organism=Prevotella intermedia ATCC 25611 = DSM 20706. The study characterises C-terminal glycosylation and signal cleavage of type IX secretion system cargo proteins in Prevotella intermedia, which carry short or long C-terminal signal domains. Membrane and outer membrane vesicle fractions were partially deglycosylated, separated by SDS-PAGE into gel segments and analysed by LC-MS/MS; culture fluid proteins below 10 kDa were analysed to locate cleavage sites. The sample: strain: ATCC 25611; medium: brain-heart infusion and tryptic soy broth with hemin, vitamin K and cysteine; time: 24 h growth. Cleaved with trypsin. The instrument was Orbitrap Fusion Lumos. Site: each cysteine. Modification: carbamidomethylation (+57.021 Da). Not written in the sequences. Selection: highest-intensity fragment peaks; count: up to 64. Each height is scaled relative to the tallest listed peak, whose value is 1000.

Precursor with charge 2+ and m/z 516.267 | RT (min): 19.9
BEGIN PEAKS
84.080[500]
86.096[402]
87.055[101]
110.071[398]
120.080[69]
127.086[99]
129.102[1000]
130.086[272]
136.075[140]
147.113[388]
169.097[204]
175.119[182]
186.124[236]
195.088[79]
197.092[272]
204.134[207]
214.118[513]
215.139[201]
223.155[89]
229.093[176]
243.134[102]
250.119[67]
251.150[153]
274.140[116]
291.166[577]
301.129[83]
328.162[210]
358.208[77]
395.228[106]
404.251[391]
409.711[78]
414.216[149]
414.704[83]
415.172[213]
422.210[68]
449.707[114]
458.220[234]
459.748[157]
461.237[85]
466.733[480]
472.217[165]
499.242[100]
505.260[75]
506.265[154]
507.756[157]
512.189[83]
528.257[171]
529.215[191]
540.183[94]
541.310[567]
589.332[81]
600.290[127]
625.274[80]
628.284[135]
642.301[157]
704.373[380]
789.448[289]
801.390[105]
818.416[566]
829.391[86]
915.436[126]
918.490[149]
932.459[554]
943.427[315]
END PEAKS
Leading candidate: VNNYHISGK
ID confidence: almost certain
Modifications: none
Calculated mass: 1030.5196 Da
Measured neutral mass: 1030.519 Da
Termini: one end was not made by the enzyme
Residues the ladder does not order: none
Peaks accounted for:
BEGIN PEAKS
84.080[500] = imm(K-NH3)
86.096[402] = imm(L/I)
87.055[101] = imm(N)
110.071[398] = imm(H)
120.080[69] = ?
127.086[99] = ?
129.102[1000] = y1-H2O+
130.086[272] = y1-NH3+
136.075[140] = imm(Y)
147.113[388] = y1+
169.097[204] = ?
175.119[182] = ?
186.124[236] = a2+
195.088[79] = ?
197.092[272] = b2-NH3+
204.134[207] = y2+
214.118[513] = b2+
215.139[201] = ?
223.155[89] = internal HI-CO
229.093[176] = internal NN
243.134[102] = ?
250.119[67] = ?
251.150[153] = internal HI
274.140[116] = y3-NH3+
291.166[577] = y3+
301.129[83] = internal YH
328.162[210] = b3+
358.208[77] = ?
395.228[106] = ?
404.251[391] = y4+
409.711[78] = y7++
414.216[149] = internal YHI
414.704[83] = b7++
415.172[213] = internal NYH
422.210[68] = ?
449.707[114] = ?
458.220[234] = y8-NH3++
459.748[157] = ?
461.237[85] = ?
466.733[480] = y8++
472.217[165] = ?
499.242[100] = ?
505.260[75] = ?
506.265[154] = ?
507.756[157] = p-NH3++
512.189[83] = ?
528.257[171] = internal NYHI
529.215[191] = internal NNYH
540.183[94] = ?
541.310[567] = y5+
589.332[81] = ?
600.290[127] = a5+
625.274[80] = ?
628.284[135] = b5+
642.301[157] = ?
704.373[380] = y6+
789.448[289] = ?
801.390[105] = y7-NH3+
818.416[566] = y7+
829.391[86] = ?
915.436[126] = y8-NH3+
918.490[149] = ?
932.459[554] = y8+
943.427[315] = ?
END PEAKS